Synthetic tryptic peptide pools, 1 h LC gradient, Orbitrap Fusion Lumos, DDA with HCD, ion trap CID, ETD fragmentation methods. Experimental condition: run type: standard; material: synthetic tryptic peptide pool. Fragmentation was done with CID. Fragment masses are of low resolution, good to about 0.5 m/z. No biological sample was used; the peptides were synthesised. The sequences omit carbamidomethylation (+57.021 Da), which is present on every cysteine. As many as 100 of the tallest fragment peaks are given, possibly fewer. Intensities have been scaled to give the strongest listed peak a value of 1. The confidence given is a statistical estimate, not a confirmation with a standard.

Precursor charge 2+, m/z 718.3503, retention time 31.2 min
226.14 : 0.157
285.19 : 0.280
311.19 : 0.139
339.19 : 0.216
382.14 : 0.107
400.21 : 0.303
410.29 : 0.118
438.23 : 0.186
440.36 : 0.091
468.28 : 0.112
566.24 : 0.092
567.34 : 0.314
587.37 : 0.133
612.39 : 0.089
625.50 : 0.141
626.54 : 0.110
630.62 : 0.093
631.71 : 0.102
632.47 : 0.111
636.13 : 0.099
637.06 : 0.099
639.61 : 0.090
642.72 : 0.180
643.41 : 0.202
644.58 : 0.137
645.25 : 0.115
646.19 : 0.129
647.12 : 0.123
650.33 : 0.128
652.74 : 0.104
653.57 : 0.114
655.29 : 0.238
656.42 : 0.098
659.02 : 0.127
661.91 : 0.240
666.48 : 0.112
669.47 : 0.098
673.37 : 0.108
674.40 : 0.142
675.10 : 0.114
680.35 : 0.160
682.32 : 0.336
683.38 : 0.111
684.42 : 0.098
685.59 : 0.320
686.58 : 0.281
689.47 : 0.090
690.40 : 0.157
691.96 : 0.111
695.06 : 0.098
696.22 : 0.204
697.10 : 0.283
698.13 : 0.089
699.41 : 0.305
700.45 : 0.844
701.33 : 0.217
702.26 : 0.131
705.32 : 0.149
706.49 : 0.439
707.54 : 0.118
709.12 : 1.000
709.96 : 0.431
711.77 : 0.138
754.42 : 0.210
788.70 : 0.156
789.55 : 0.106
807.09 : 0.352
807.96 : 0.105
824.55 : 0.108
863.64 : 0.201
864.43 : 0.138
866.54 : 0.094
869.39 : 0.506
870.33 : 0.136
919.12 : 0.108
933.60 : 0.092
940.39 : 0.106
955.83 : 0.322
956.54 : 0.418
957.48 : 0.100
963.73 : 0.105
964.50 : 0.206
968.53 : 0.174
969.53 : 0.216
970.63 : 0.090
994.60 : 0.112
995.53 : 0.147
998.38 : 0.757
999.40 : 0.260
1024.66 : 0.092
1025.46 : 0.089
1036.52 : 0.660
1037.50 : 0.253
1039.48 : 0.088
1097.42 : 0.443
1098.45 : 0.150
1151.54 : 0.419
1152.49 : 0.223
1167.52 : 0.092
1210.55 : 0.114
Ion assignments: 468.28 -> y4, 567.34 -> y5 +V, 666.48 -> y6 +V, 824.55 -> y8 +SA, 1036.52 -> y10 +PD, 1151.54 -> y11 +D, 285.19 -> b2 +FH, 400.21 -> b3 +D, 612.39 -> b5 +PD, 699.41 -> b6 +S, 869.39 -> b8 +AV, 968.53 -> b9 +V, 1039.48 -> b10 +A, 1167.52 -> b11 +Q, 382.14 -> b3-18, 709.12 -> prec-18^2, 870.33 -> b8+i, 1037.50 -> y10+i, 1152.49 -> y11+i
Peptide call: FHDPDSAVVAQHL
Reliability: 0.99
Mods: none
Elemental formula: C64H94N18O20
Explained intensity: 27%
Order not fixed by the main ion series: F1-H2, P4-D5, H12-L13